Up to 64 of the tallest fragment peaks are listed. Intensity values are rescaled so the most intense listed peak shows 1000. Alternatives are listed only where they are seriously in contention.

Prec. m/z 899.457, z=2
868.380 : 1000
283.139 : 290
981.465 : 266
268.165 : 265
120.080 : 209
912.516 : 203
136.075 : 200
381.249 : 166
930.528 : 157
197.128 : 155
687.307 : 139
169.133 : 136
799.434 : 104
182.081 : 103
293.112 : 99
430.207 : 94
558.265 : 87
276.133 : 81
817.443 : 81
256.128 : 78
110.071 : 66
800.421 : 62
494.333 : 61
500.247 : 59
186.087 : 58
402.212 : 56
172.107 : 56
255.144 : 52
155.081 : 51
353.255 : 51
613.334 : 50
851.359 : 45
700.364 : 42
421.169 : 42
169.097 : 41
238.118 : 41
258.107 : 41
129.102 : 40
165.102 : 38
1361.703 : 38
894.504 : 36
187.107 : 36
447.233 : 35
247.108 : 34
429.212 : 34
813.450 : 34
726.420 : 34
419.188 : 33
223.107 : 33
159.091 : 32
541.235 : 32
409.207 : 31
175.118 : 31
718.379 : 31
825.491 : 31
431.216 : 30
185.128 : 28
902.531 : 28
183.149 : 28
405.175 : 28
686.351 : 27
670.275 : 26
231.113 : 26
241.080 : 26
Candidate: VSSYPVALIPGQFQEY (90%)
Modifications: none
Formula: C85H124N18O25
Monoisotopic mass: 1796.8985 Da
Matched intensity: 79%
Bond coverage: 5 of 15
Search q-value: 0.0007
Residues whose order the peaks leave open: V1-S2, S3-Y4, P5-L8, P10-E15
Fragment matches:
868.38 → y7
283.14 → int PGQ
981.47 → y8
268.17 → int PVA
120.08 → Imm-F
912.52 → b9-H2O
136.08 → Imm-Y
381.25 → int PVAL
930.53 → b9
197.13 → int PV
687.31 → int PGQFQE
169.13 → int PV-CO
799.43 → b8-H2O
182.08 → y1
293.11 → y2-H2O
430.21 → int PGQF
558.27 → int PGQFQ
276.13 → int QF
817.44 → b8
256.13 → b3-H2O
494.33 → int PVALI
186.09 → int GQ
155.08 → int PG
851.36 → y7-NH3
421.17 → y3-H2O
169.10 → b2-H2O
258.11 → int QE
1361.70 → y12
187.11 → b2
419.19 → b4-H2O
185.13 → int AL
902.53 → a9
405.18 → int FQE
686.35 → b7-H2O

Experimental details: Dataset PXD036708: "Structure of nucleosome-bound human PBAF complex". Derived from Homo sapiens. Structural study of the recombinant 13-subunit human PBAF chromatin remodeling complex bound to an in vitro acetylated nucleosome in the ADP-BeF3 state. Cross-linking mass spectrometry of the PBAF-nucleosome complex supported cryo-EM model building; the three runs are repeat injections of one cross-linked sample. Conditions of this sample: strain: Expi293F; material: purified recombinant PBAF complex bound to acetylated nucleosome; treatment: DSS cross-linking with ADP-BeF3. The protein sample was treated with trypsin for digestion. Fragmentation: HCD; instrument: Q Exactive.